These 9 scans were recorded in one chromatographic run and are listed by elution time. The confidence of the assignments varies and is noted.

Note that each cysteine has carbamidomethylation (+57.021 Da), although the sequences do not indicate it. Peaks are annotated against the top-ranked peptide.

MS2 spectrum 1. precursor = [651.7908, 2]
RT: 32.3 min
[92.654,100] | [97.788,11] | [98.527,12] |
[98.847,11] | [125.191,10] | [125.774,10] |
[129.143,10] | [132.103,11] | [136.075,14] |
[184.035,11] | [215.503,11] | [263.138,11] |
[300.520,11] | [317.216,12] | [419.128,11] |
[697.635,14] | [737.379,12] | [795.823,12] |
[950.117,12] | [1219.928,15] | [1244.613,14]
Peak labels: y3+ 317.216, y6+ 737.379
Peptide call: SEFDSIM[Oxidation]CLGK (0.60)
Measured neutral mass: 1301.567 Da

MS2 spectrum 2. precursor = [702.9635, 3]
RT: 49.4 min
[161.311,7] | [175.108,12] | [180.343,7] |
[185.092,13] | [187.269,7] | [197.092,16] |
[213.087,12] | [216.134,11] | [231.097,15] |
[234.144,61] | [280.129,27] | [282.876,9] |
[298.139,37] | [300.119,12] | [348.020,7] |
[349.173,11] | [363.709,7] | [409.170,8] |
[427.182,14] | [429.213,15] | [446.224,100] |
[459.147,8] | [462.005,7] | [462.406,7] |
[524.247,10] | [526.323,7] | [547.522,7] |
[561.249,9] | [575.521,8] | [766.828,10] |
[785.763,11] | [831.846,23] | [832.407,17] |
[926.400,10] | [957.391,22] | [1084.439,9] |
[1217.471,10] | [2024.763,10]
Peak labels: y2+ 234.144, y3+ 349.173, y4+ 446.224, y5+ 561.249, y8+ 832.407, y16++ 831.846, y2-H2O+ 216.134, b2-H2O+ 197.092, b3-H2O+ 298.139, b4-H2O+ 427.182, internal DP-CO 185.092, internal DP 213.087, internal TE 231.097, internal PDS 300.119
Peptide call: [Acetyl]-ATTEMESGSSDHGTLDPDSK (0.90)
PTMs: acetylation on the N-terminus
Formula: C83H131N23O39S
Matched intensity: 59%
Cleavages seen: 6 of 19
Measured neutral mass: 2105.869 Da

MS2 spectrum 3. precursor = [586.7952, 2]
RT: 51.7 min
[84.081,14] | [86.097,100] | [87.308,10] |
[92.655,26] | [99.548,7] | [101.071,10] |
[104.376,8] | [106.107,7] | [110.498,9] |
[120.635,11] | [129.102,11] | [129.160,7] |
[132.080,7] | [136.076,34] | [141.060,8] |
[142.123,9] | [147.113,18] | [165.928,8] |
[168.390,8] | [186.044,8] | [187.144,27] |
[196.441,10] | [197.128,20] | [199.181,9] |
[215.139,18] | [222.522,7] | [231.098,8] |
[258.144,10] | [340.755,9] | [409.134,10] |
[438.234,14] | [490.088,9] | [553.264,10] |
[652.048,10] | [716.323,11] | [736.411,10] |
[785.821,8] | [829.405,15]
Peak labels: y1+ 147.113, y3+ 438.234, y4+ 553.264, y5+ 716.323, y6+ 829.405, b2+ 215.139, y1-H2O+ 129.102, y2-NH3+ 258.144, b2-H2O+ 197.128, a2+ 187.144, internal TE 231.098, imm K-NH3 84.081, imm L/I 86.097, imm Q 101.071, imm Y 136.076
Peptide call: LTELYDYQK (0.99)
PTMs: none
Formula: C54H81N11O18
Matched intensity: 60%
Cleavages seen: 6 of 8
Measured neutral mass: 1171.576 Da

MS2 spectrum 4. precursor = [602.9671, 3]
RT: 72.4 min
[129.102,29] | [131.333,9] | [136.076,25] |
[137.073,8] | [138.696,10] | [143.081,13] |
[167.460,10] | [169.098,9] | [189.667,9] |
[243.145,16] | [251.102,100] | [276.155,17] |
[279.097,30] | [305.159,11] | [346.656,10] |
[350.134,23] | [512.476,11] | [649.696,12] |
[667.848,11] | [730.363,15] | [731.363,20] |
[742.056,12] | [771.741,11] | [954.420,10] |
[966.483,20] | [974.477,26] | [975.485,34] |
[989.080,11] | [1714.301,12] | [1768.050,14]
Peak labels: y2+ 276.155, y6+ 730.363, y8+ 974.477, b2+ 279.097, b3+ 350.134, y1-H2O+ 129.102, a2+ 251.102, internal AA 143.081, internal NK 243.145, imm Y 136.076
Peptide call: DYAAAVNKPFPEIDEK (0.90)
PTMs: none
Formula: C82H123N19O27
Matched intensity: 54%
Cleavages seen: 5 of 15
Measured neutral mass: 1805.879 Da

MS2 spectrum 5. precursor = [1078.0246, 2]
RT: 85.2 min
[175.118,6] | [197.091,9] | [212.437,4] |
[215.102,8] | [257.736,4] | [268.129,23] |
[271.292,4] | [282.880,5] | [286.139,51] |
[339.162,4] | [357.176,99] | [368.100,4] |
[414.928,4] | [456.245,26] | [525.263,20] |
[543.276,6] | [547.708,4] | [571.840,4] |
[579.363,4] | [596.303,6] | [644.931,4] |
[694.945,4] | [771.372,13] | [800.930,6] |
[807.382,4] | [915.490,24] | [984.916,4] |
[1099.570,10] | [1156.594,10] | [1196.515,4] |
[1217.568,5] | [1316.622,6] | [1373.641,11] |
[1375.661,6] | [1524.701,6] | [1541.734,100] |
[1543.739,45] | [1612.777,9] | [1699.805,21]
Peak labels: y1+ 175.118, y9+ 915.490, y11+ 1099.570, y12+ 1156.594, y13+ 1316.622, y14+ 1373.641, y16+ 1541.734, y16++ 771.372, y17+ 1612.777, y18+ 1699.805, b2+ 215.102, b3+ 286.139, b4+ 357.176, b5+ 456.245, b6+ 543.276, y16-NH3+ 1524.701, b2-H2O+ 197.091, b3-H2O+ 268.129, b4-H2O+ 339.162, b6-H2O+ 525.263, b7-H2O+ 596.303
Peptide call: [Acetyl]-ATAAVSAPAGCGPSPGSGTELVR (0.99)
PTMs: acetylation on the N-terminus
Formula: C89H147N27O33S
Matched intensity: 80%
Cleavages seen: 12 of 22
Measured neutral mass: 2154.035 Da

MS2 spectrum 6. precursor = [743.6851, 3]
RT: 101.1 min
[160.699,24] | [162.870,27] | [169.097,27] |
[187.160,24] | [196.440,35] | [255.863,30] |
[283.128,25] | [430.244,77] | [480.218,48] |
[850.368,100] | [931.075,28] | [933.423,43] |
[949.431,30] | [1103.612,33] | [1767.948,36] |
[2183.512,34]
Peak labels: y3+ 430.244, y8+ 933.423, b4+ 480.218, b8+ 850.368, b9+ 949.431
Peptide call: HQVDPSGEVLSFTQGGCPWK (0.90)
PTMs: only the fixed ones
Formula: C98H145N27O31S
Matched intensity: 48%
Cleavages seen: 5 of 19
Measured neutral mass: 2228.033 Da

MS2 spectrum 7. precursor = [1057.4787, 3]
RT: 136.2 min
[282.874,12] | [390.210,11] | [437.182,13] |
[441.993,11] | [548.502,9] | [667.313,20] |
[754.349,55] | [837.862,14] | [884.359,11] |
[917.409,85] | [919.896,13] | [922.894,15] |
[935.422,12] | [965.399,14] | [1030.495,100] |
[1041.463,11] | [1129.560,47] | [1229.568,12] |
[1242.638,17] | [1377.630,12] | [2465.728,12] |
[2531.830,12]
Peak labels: y4+ 390.210, y6+ 667.313, y7+ 754.349, y8+ 917.409, y9+ 1030.495, y10+ 1129.560, y11+ 1242.638, b11+ 1229.568, internal CYL 437.182
Peptide call: VLM[Oxidation]DPSTHGQFFGGDCYLVLYSYNTGGR (0.90)
PTMs: oxidation on M3
Formula: C141H204N36O44S2
Matched intensity: 69%
Cleavages seen: 8 of 27
Measured neutral mass: 3169.414 Da

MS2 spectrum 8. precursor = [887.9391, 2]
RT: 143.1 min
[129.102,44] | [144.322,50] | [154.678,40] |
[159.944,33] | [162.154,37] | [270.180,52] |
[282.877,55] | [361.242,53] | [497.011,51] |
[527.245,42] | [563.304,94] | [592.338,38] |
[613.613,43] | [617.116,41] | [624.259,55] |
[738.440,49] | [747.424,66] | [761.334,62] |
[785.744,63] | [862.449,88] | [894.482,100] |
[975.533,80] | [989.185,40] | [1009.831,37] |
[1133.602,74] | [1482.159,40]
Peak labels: y3+ 361.242, y5+ 563.304, y7+ 747.424, y8+ 862.449, y9+ 975.533, y11+ 1133.602, b6+ 527.245, y1-H2O+ 129.102, b7-H2O+ 624.259
Peptide call: [Gln->pyro-Glu]-QLSGGTDSALDALSDTLK (0.90)
PTMs: cyclisation to pyroglutamate on the N-terminus
Formula: C74H123N19O31
Matched intensity: 42%
Cleavages seen: 7 of 17
Measured neutral mass: 1773.864 Da

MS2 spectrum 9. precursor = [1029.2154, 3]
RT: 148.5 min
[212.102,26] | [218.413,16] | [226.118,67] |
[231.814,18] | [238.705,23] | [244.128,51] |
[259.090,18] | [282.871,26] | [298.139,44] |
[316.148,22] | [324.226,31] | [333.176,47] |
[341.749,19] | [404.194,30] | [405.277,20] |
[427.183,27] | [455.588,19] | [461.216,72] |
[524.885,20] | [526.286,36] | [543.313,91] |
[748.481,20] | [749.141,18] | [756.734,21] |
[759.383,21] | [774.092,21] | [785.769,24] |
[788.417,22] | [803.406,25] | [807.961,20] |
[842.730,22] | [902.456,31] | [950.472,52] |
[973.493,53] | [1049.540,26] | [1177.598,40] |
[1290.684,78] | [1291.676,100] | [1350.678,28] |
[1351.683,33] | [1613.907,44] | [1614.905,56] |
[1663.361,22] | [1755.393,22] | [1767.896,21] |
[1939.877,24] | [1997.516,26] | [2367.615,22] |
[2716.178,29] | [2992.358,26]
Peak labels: y3+ 333.176, y5+ 543.313, y8+ 788.417, y9+ 902.456, y10+ 973.493, y13+ 1350.678, b3+ 244.128, y3-NH3+ 316.148, y5-NH3+ 526.286, b3-H2O+ 226.118, y13+ M+1 1351.683
Peptide call: GSVVPLVTDPVSIATAEVYTLANSGTPLGEK (0.60)
Measured neutral mass: 3084.624 Da

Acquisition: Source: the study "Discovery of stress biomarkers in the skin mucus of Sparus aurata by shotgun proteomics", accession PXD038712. The sample material stems from Sparus aurata. Sample details: material: skin mucus; treatment: hypoxia. Digest: trypsin. What were the spectra measured on? Q Exactive.